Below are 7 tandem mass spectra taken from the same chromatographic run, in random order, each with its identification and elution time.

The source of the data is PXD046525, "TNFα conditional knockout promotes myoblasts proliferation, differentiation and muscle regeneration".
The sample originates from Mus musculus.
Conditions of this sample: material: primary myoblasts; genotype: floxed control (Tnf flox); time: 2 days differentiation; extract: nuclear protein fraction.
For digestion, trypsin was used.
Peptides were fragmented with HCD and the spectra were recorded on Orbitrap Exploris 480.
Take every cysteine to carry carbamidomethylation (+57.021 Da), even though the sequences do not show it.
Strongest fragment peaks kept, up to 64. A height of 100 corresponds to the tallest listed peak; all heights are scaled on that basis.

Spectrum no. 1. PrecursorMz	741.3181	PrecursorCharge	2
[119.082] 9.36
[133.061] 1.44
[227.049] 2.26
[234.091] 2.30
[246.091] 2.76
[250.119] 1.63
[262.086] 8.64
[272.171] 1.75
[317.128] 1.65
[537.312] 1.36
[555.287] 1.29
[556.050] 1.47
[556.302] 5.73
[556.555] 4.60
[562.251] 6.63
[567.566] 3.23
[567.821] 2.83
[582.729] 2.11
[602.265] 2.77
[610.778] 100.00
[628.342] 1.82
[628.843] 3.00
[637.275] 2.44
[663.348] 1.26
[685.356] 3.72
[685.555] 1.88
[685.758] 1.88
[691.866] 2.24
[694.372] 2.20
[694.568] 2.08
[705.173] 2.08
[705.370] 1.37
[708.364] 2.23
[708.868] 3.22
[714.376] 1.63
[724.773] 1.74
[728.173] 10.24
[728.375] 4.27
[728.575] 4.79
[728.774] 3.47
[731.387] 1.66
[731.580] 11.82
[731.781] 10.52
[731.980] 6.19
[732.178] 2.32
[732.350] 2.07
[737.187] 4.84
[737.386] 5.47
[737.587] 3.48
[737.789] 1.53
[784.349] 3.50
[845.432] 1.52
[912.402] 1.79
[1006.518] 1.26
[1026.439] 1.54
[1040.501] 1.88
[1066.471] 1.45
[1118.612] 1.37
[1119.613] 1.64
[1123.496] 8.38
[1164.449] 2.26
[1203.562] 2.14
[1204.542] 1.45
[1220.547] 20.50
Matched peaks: 637.28 y6+, 912.40 y8+ +QF, 1026.44 y9+ +N, 1123.50 y10+ +P, 562.25 y10++, 1220.55 y11+ +P, 610.78 y11++, 262.09 b2+ +TC, 602.27 y11-NH3++, 234.09 a2+
Candidate peptides:
* TCPPNQFSCASGR (0.99)
RT (min): 16.1

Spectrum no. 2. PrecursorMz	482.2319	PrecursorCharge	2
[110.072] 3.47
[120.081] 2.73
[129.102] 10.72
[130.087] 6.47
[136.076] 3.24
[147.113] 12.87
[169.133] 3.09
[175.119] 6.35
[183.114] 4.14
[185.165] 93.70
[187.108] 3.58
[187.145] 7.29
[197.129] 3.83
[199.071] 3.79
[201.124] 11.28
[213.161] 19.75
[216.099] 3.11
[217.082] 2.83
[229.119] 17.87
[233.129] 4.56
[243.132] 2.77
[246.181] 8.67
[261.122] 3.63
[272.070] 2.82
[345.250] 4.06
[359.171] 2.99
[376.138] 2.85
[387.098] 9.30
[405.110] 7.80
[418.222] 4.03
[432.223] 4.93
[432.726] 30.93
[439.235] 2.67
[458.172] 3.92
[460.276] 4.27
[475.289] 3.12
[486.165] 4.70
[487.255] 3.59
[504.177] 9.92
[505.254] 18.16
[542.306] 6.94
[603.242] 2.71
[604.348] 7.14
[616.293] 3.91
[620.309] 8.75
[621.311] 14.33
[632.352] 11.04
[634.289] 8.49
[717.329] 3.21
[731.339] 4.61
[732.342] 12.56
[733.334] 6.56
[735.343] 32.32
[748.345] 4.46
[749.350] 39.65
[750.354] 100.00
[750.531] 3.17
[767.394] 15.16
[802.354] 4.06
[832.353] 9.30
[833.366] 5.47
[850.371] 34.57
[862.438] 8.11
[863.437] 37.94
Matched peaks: 175.12 y1+ +R, 418.22 y3+ +GW, 505.25 y4+ +S, 634.29 y5+ +E, 735.34 y6+ +T, 850.37 y7+ +D, 229.12 b2+ +ID, 717.33 y6-H2O+, 359.17 y6-H2O++, 832.35 y7-H2O+, 201.12 a2+
Candidate peptides:
* IDTESGWR (0.99)
Likely also present: VIECDVVK [z=2] - 147.11 y1+, 213.16 b2+, 246.18 y2+, 345.25 y3+, 460.28 y4+, 620.31 y5+, 749.35 y6+, 862.44 y7+
RT (min): 19.0

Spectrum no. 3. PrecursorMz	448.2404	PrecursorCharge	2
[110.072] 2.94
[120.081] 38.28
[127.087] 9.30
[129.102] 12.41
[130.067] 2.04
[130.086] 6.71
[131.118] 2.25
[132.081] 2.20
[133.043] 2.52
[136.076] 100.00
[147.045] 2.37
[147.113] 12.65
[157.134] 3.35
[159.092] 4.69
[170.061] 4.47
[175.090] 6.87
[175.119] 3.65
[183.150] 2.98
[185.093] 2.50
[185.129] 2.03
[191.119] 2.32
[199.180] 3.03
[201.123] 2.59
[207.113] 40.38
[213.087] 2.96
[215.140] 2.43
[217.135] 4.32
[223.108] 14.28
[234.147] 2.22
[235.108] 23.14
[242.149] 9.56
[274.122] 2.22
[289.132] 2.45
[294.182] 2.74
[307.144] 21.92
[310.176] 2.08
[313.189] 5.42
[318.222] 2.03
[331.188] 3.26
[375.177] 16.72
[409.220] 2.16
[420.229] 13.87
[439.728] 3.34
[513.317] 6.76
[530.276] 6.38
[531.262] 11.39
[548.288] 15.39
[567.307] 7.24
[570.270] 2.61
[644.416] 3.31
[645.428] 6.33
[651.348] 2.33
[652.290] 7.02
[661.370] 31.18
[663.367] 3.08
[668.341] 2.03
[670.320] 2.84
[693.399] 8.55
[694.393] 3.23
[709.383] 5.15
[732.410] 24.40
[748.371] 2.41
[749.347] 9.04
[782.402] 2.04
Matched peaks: 147.11 y1+ +K, 307.14 y2+ +C, 420.23 y3+ +I, 548.29 y4+ +Q, 661.37 y5+ +I, 331.19 y5++, 732.41 y6+ +A, 235.11 b2+ +YA, 129.10 y1-H2O+, 130.09 y1-NH3+, 289.13 y2-H2O+, 530.28 y4-H2O+, 531.26 y4-NH3+, 207.11 a2+, 439.73 p-NH3++, 157.13 int AI-CO, 185.13 int AI, 242.15 int IQ, 274.12 int IC, 313.19 int AIQ, 133.04 imm C(cam), 136.08 imm Y
Candidate peptides:
* YAIQICK (0.99)
RT (min): 28.9

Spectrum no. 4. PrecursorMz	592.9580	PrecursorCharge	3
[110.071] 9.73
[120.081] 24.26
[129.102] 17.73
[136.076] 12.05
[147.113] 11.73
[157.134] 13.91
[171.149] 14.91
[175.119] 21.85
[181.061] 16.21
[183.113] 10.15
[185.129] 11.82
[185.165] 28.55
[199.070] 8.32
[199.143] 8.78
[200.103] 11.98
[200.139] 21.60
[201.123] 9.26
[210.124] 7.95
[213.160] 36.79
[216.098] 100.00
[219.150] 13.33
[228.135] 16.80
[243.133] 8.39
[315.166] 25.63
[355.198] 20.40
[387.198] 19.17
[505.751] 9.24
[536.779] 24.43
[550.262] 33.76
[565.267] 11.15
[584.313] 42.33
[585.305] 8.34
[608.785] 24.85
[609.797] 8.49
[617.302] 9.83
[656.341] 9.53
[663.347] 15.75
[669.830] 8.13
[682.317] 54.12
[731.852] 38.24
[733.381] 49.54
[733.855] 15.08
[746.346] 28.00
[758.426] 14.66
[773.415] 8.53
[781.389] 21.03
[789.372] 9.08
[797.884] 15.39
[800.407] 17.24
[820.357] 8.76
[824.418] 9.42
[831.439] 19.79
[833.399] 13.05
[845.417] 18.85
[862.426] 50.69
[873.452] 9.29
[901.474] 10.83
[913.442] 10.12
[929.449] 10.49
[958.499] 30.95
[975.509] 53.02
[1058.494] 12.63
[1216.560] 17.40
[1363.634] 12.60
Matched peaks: 175.12 y1+ +R, 387.20 y3+ +PD, 550.26 y4+ +Y, 663.35 y5+ +I, 800.41 y6+ +H, 929.45 y7+ +E, 1058.49 y8+ +E, 565.27 y9++ +A, 1216.56 y10+ +S, 608.79 y10++, 1363.63 y11+ +F, 682.32 y11++, 731.85 y12++ +V, 781.39 y13++ +V, 845.42 y14++ +Q, 216.10 b2+ +SQ, 315.17 b3+ +V, 199.07 b2-NH3+, 171.15 int VV-CO, 199.14 int VV, 200.14 int QV-CO, 228.14 int QV, 110.07 imm H, 120.08 imm F, 136.08 imm Y
Candidate peptides:
* SQVVFSAEEHIYPDR (0.99)
RT (min): 44.8

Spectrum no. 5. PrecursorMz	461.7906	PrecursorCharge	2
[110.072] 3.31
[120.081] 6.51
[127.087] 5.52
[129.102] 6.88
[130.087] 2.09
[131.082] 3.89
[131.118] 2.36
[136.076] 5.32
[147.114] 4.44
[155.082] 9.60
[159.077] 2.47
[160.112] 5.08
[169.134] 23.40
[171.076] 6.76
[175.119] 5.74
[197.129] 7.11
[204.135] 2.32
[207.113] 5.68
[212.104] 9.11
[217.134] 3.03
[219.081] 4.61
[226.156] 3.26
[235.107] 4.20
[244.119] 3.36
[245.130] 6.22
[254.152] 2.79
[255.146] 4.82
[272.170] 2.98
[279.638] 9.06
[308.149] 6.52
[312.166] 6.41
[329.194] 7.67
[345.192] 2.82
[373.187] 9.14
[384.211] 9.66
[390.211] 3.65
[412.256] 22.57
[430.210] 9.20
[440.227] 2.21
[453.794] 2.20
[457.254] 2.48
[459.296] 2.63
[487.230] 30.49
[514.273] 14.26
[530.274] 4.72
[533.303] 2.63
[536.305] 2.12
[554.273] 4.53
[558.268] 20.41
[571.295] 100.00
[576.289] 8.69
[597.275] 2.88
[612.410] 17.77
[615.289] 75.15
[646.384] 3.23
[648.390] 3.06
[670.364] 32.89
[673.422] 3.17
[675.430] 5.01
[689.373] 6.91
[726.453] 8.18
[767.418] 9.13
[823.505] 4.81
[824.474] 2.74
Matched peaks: 147.11 y1+ +K, 612.41 y6+, 726.45 y7+ +N, 823.51 y8+ +P, 412.26 y8++, 197.13 b2+ +VP, 129.10 y1-H2O+, 130.09 y1-NH3+, 390.21 b4-H2O+, 169.13 a2+
Candidate peptides:
* VPNPIVGVK (0.98)
RT (min): 36.1

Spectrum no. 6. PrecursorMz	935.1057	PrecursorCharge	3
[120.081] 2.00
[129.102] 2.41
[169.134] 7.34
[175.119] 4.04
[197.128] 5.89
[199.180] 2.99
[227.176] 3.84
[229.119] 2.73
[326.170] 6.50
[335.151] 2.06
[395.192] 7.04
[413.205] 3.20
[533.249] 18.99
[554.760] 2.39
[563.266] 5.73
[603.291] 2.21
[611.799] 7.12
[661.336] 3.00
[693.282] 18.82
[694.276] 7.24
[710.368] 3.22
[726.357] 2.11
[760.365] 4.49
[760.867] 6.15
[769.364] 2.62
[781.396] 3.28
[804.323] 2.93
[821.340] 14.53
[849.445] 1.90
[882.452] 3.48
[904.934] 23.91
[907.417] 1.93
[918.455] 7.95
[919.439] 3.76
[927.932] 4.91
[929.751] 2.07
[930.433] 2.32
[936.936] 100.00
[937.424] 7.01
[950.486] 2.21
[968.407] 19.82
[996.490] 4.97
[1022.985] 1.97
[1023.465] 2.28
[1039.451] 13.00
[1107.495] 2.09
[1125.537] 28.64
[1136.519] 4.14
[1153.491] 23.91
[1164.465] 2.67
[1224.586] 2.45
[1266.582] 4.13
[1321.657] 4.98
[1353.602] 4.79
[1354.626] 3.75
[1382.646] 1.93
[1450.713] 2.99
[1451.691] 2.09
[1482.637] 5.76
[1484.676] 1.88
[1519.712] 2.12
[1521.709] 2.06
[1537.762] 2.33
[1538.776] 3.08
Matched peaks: 175.12 y1+ +R, 335.15 y2+ +C, 533.25 y4+ +PT, 693.28 y5+ +C, 821.34 y6+ +Q, 968.41 y7+ +F, 1039.45 y8+ +A, 1153.49 y9+ +N, 1266.58 y10+ +I, 1353.60 y11+ +S, 1482.64 y12+ +E, 227.18 b2+ +IL, 710.37 b6+, 781.40 b7+ +A, 882.45 b8+ +T, 996.49 b9+ +N, 1125.54 b10+ +E, 563.27 b10++, 611.80 b11++ +P, 1321.66 b12+ +V, 661.34 b12++, 1450.71 b13+ +E, 769.36 b14++ +S, 918.46 b17++ +INA, 804.32 y6-NH3+, 554.76 b10-NH3++, 603.29 b11-NH3++, 1519.71 b14-H2O+, 760.37 b14-H2O++, 760.87 b14-NH3++, 199.18 a2+, 169.13 int PV-CO, 197.13 int PV, 229.12 int VE, 326.17 int EPV, 413.21 int PVES, 120.08 imm F
Candidate peptides:
* ILVSHCATNEPVESINAFQCPTCR (0.99)
RT (min): 52.7

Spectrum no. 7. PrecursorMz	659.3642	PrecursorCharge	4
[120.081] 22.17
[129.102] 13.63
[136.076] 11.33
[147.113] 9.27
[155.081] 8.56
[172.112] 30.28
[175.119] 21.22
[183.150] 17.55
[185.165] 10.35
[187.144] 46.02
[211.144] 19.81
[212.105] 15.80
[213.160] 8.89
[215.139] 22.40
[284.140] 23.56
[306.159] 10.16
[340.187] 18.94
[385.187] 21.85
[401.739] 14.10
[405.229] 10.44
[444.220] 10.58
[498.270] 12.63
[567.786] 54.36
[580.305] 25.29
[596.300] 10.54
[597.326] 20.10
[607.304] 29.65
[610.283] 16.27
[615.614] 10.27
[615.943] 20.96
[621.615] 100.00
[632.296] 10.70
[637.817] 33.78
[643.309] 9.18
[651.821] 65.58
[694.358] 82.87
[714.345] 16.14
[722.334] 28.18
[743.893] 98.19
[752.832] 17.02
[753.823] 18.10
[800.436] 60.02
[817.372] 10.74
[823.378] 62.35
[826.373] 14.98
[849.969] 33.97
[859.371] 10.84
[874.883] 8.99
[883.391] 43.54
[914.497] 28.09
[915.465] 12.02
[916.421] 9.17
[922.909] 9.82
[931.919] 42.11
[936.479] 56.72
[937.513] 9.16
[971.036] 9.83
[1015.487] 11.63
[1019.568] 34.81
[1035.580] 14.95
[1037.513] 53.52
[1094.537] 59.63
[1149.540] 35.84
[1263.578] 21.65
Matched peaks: 175.12 y1+ +R, 401.74 y6++, 580.31 y9++ +QND, 637.82 y10++ +D, 694.36 y11++ +I, 743.89 y12++ +V, 800.44 y13++ +I, 849.97 y14++ +V, 914.50 y15++ +E, 971.04 y16++ +L, 1019.57 y17++ +P, 215.14 b2+ +TL, 597.33 b6+, 1035.58 b10+, 187.14 a2+, 340.19 int PLE, 120.08 imm F
Candidate peptides:
* TLEGPVPLEVIVIDQNDNRPIFR (0.99)
RT (min): 84.7